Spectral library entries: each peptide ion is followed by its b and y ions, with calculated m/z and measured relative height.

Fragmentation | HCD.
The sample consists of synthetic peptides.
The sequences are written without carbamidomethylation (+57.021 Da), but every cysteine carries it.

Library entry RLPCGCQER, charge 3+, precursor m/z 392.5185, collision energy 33
175.119:1.00 y1+,
270.192:0.88 b2+,
304.162:0.15 y2+,
367.245:0.07 b3+,
432.220:0.38 y3+,
527.276:0.10 b4+,
584.297:0.16 b5+,
592.251:0.23 y4+,
649.272:0.44 y5+,
809.303:0.08 y6+

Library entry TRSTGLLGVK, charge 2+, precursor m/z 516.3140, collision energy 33
147.113:0.52 y1+,
246.181:0.10 y2+,
258.156:0.03 b2+,
303.203:0.20 y3+,
308.674:0.03 b6++,
365.216:0.02 b7++,
393.727:0.04 b8++,
416.287:0.07 y4+,
465.790:0.02 y9++,
503.257:0.06 b5+,
586.392:0.02 y6+,
616.341:0.37 b6+,
687.440:0.01 y7+,
729.425:0.21 b7+,
774.472:0.10 y8+,
786.447:1.00 b8+,
885.515:0.34 b9+

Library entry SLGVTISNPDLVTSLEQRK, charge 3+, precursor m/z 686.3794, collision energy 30
147.113:0.10 y1+,
201.123:0.65 b2+,
258.145:1.00 b3+,
303.214:0.03 y2+,
357.213:0.12 b4+,
431.272:0.08 y3+,
458.261:0.10 b5+,
480.777:0.02 y8++,
537.319:0.05 y9++,
560.315:0.07 y4+,
643.359:0.52 y11++,
673.399:0.06 y5+,
700.381:0.22 y12++,
743.897:0.64 y13++,
760.431:0.13 y6+,
800.439:0.28 y14++,
850.963:0.75 y15++,
861.479:0.34 y7+,
900.497:0.07 y16++,
929.007:0.41 y17++,
960.547:0.16 y8+,
1073.631:0.09 y9+,
1188.658:0.04 y10+,
1285.711:0.35 y11+,
1399.754:0.06 y12+,
1486.786:0.10 y13+

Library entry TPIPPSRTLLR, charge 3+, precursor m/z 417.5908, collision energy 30
175.119:0.06 y1+,
199.108:0.05 b2+,
288.203:0.01 y2+,
312.192:0.02 b3+,
421.764:0.10 y7++,
470.290:1.00 y8++,
502.335:0.01 y4+,
526.832:0.19 y9++,
575.359:0.11 y10++,
842.521:0.01 y7+,
939.573:0.01 y8+

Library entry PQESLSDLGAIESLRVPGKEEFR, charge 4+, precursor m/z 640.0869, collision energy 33
175.119:0.04 y1+,
226.119:0.05 b2+,
322.187:0.14 y2+,
354.687:0.01 y5++,
355.161:0.06 b3+,
431.725:0.04 y7++,
439.914:0.02 y11+++,
442.193:0.09 b4+,
451.230:0.03 y3+,
482.928:0.04 y12+++,
520.623:0.11 y13+++,
544.302:0.03 y14+++,
559.309:0.03 y9++,
563.309:0.07 y15+++,
580.273:0.06 y4+,
601.004:0.03 y16+++,
615.851:0.06 y10++,
639.346:0.02 y17+++,
642.309:0.02 b6+,
659.367:0.46 y11++,
706.051:0.01 y19+++,
708.367:0.01 y5+,
723.889:1.00 y12++,
757.336:0.26 b7+,
765.389:0.04 y6+,
780.431:0.43 y13++,
815.949:0.17 y14++,
844.460:0.50 y15++,
862.442:0.08 y7+,
870.420:0.02 b8+,
901.002:0.09 y16++,
927.442:0.08 b9+,
958.515:0.10 y17++,
961.510:0.01 y8+,
998.479:0.07 b10+,
1058.573:0.03 y19++

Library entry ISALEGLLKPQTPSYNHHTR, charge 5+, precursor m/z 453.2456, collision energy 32
175.119:0.22 y1+,
201.123:0.17 b2+,
207.116:0.05 y3++,
272.160:0.49 b3+,
275.646:0.16 y4++,
276.167:0.23 y2+,
332.667:0.07 y5++,
337.830:0.20 y8+++,
385.245:0.23 b4+,
413.226:0.52 y3+,
414.199:0.10 y10+++,
414.199:0.10 y6++,
446.550:0.24 y11+++,
457.715:0.45 y7++,
489.248:0.18 y12+++,
506.241:1.00 y8++,
514.287:0.05 b5+,
526.943:0.03 y13+++,
550.284:0.31 y4+,
556.765:0.24 y9++,
571.309:0.15 b6+,
583.645:0.13 y15+++,
620.794:0.03 y10++,
664.327:0.26 y5+,
669.321:0.63 y11++,
684.393:0.06 b7+,
733.368:0.09 y12++,
789.910:0.03 y13++,
827.391:0.19 y6+,
914.423:0.27 y7+,
1011.476:0.50 y8+,
1112.523:0.18 y9+,
1240.582:0.02 y10+,
1337.635:0.03 y11+

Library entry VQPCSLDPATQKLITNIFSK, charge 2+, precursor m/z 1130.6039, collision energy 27
228.134:0.05 b2+,
381.213:0.03 y3+,
494.297:0.01 y4+,
608.340:0.01 y5+,
685.334:0.02 b6+,
709.388:0.05 y6+,
730.927:0.02 y13++,
800.361:0.09 b7+,
822.472:0.02 y7+,
888.499:0.02 y16++,
935.556:0.01 y8+,
968.514:0.01 y17++,
1014.035:0.02 b18++,
1017.040:1.00 y18++,
1063.651:0.02 y9+,
1081.070:0.01 y19++,
1191.710:0.01 y10+,
1292.757:0.01 y11+,
1363.794:0.01 y12+,
1438.736:0.01 b13+,
1460.847:0.25 y13+,
1551.820:0.01 b14+,
1575.874:0.04 y14+,
1652.868:0.01 b15+,
1688.958:0.01 y15+,
1775.990:0.02 y16+

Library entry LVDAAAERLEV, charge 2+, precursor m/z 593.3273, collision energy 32
118.086:0.03 y1+,
213.160:0.36 b2+,
247.129:0.01 y2+,
328.187:0.29 b3+,
360.213:0.01 y3+,
394.219:0.01 y7++,
399.224:0.06 b4+,
413.725:0.01 b8++,
429.738:0.01 y8++,
470.261:0.02 b5+,
470.267:0.02 b9++,
516.314:0.07 y4+,
534.788:0.01 b10++,
541.298:0.01 b6+,
645.357:0.12 y5+,
670.341:0.03 b7+,
716.394:0.33 y6+,
787.431:0.33 y7+,
826.442:0.03 b8+,
858.468:0.27 y8+,
939.526:0.02 b9+,
973.495:1.00 y9+,
1068.568:0.02 b10+,
1072.563:0.07 y10+

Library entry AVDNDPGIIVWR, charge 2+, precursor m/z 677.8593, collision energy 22
171.113:0.16 b2+,
175.119:0.07 y1+,
286.140:0.11 b3+,
361.198:0.28 y2+,
400.183:0.06 b4+,
420.758:0.09 y7++,
460.267:0.28 y3+,
478.272:0.02 y8++,
515.210:0.47 b5+,
535.293:0.01 y9++,
573.351:0.41 y4+,
592.807:0.08 y10++,
612.262:0.04 b6+,
642.341:0.02 y11++,
686.435:0.03 y5+,
743.456:0.07 y6+,
782.368:0.15 b8+,
840.509:1.00 y7+,
895.452:0.10 b9+,
955.536:0.10 y8+,
994.520:0.08 b10+,
1069.579:0.09 y9+,
1180.600:0.02 b11+,
1184.606:0.22 y10+

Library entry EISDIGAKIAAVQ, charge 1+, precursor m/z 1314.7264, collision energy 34
147.076:0.11 y1+,
243.134:0.31 b2+,
445.193:1.00 b4+,
558.277:0.24 b5+,
615.298:0.26 b6+,
629.398:0.27 y6+,
686.336:0.34 b7+,
814.430:0.16 b8+,
927.515:0.76 b9+,
998.552:0.49 b10+,
1069.589:0.22 b11+,
1168.657:0.23 b12+

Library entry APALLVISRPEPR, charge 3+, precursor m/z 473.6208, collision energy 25
169.097:0.16 b2+,
175.119:0.04 y1+,
240.134:0.10 b3+,
272.172:0.18 y2+,
353.218:0.07 b4+,
427.746:0.07 y7++,
466.302:0.03 b5+,
477.280:0.20 y8++,
498.267:0.02 y4+,
533.822:0.45 y9++,
574.345:0.04 b11++,
590.364:0.35 y10++,
625.883:1.00 y11++,
674.409:0.22 y12++